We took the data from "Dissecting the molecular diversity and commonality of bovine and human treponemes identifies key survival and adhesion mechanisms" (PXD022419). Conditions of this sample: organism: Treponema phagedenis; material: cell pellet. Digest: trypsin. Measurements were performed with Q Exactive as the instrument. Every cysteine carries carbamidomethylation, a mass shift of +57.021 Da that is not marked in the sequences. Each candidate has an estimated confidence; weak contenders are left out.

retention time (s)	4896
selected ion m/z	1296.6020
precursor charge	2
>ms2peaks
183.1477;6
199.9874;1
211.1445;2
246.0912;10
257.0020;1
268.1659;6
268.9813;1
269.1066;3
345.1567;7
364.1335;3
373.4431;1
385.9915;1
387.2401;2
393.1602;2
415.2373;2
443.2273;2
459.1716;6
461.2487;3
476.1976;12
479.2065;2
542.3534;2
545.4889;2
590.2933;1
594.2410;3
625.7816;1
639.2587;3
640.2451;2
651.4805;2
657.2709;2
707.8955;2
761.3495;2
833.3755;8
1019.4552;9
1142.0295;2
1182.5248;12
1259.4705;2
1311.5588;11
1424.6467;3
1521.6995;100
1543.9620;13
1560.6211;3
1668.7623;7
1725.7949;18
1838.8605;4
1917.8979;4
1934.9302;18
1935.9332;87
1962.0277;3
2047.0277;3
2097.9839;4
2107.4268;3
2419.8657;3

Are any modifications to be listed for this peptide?
Nope.

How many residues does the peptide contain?
Length: 21 residues.

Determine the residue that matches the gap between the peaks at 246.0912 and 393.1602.
The match is phenylalanine (F): gap 147.0690, residue mass 147.0684.

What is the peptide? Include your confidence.
MNFTYPIGFPIEYWNEETANR (99%)

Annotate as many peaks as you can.
y4 = 461.25 | y5 = 590.29 | y7 = 833.38 | y8 = 1019.46 | y9 = 1182.52 | y10 = 1311.56 | y11 = 1424.65 | y12 = 1521.70 | y12++ = 761.35 | y13 = 1668.76 | y14 = 1725.79 | y15 = 1838.86 | y16 = 1935.93 | b2 = 246.09 | b3 = 393.16 | b5 = 657.27 | y16-H2O = 1917.90 | b4-H2O = 476.20 | b5-H2O = 639.26 | b5-NH3 = 640.25 | int. PI-CO = 183.15 | int. PI = 211.14 | int. PIG = 268.17 | int. PIGF = 415.24

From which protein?
Pyridine nucleotide-disulfide oxidoreductase (FUT82_09305, A0A0B7GWH3, Treponema phagedenis), residues 50 to 70.

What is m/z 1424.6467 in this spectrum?
mz=1424.6467; ion=y11; description=the last 11 residues (IEYWNEETANR), charge 1+